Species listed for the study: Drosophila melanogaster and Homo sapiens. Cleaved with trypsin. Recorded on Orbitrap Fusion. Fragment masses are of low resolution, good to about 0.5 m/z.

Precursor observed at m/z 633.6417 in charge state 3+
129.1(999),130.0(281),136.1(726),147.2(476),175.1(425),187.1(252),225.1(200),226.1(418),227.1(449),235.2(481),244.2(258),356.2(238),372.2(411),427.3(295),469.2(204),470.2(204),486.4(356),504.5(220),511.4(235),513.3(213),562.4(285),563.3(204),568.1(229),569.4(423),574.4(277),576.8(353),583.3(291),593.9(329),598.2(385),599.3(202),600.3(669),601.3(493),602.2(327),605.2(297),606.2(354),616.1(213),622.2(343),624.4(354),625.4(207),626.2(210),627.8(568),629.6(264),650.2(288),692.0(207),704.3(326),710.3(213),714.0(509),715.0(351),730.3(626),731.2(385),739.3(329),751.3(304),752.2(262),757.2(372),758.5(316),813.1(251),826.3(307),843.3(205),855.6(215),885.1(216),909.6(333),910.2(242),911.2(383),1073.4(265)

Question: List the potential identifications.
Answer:
* AKGQTNPEETLEDNPQK, 0.99

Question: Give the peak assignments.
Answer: 129.1 is y1-H2O or b3++, 147.2 is y1, 372.2 is y3, 486.4 is y4 or b5, 583.3 is b6-NH3 or y5-H2O, 600.3 is b6, 601.3 is y5, 627.8 is precursor-H2O+++, 650.2 is y11++ or b12++, 730.3 is y6, 731.2 is y6 isotope, 813.1 is b15++ or y14-H2O++, 843.3 is y7, 1073.4 is y9

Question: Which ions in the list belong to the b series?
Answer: b6.

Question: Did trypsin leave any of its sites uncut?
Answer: 1, namely after K2.

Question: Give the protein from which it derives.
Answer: Negative elongation factor D (TH1, Q24134, Drosophila melanogaster), residues 14 to 30.

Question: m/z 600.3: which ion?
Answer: m/z 600.3 represents b6, namely the first 6 residues (AKGQTN), charge 1+.